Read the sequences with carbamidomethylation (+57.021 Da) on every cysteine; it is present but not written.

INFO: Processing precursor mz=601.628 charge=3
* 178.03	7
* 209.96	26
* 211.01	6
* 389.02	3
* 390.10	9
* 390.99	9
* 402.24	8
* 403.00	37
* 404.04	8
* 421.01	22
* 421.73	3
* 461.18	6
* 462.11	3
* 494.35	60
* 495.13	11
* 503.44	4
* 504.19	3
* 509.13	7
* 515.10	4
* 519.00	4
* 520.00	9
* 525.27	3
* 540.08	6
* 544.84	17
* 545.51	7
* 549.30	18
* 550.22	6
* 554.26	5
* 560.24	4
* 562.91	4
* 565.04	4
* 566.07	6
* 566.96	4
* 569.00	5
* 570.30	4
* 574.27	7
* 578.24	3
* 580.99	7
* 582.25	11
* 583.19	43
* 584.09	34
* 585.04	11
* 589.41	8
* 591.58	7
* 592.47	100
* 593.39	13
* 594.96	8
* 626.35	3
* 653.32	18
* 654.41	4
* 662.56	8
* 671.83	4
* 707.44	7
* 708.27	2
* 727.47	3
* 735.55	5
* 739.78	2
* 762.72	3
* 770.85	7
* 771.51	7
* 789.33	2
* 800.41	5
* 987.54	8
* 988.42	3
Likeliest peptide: DFAGYLGTFGAELAQSR (prob. 90%)
Molecular formula: C81H119N21O26; Theoretical neutral mass: 1801.8635 Da; Bond coverage: 7 of 16; Order not fixed by the main ion series: D1-F2, G4-Y5, G7-E12, Q15-R17
Fragment ions:
y3: 390.10
y4: 461.18
y5: 574.27
y11^2+: 569.00
y14^2+: 735.55
y15^2+: 770.85
b5: 554.26
b13^2+: 671.83
y4 iso1: 462.11

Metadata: The proteins had been digested by trypsin. Fragmentation: CID. Expect fragment mass errors of up to 0.5 m/z.